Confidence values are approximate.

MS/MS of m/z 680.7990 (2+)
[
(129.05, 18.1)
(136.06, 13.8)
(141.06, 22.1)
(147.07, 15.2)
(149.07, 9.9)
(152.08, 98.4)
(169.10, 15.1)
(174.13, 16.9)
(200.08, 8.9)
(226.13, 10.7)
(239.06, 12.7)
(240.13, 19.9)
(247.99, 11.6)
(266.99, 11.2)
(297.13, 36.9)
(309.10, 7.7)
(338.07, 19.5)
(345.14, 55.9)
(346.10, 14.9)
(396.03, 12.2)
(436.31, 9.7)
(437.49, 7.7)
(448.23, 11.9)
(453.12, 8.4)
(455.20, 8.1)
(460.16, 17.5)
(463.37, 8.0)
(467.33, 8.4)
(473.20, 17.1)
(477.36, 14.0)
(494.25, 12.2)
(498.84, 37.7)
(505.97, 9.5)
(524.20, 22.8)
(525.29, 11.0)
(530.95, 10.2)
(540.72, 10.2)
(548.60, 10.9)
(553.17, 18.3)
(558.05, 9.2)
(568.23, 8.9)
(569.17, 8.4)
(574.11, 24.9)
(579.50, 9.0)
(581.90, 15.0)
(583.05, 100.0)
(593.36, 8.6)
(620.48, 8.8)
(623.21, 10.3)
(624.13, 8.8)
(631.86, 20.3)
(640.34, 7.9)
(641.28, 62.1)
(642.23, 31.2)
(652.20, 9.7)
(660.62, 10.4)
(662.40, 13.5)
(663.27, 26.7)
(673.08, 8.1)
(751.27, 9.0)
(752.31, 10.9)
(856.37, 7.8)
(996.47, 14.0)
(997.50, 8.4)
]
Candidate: S[Phospho]VAS[Phospho]SQPAKPTK (moderate) or S[Phospho]VASS[Phospho]QPAKPTK (very low)
What each peak is, assuming the first: 641.28 [y6], 345.14 [y3], 498.84 [y10-H3PO4(2+)], 642.23 [y6 iso1], 574.11 [b5-H2O], 631.86 [p-H3PO4(2+)], 240.13 [b3-H3PO4], 338.07 [b3], 129.05 [y1-H2O], 473.20 [y4], 147.07 [y1], 169.10 [b2-H3PO4], 996.47 [y10-H3PO4], 239.06 [a2], 247.99 [y2], 266.99 [b2], 997.50 [y10-H3PO4 iso1], 455.20 [y4-H2O], 856.37 [y8]

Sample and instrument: Sample species: Mus musculus. Experimental condition: material: endothelial cells; extract: phosphopeptide enrichment, TiO2. The instrument was Orbitrap Fusion Lumos. Fragment tolerance: 0.5 m/z.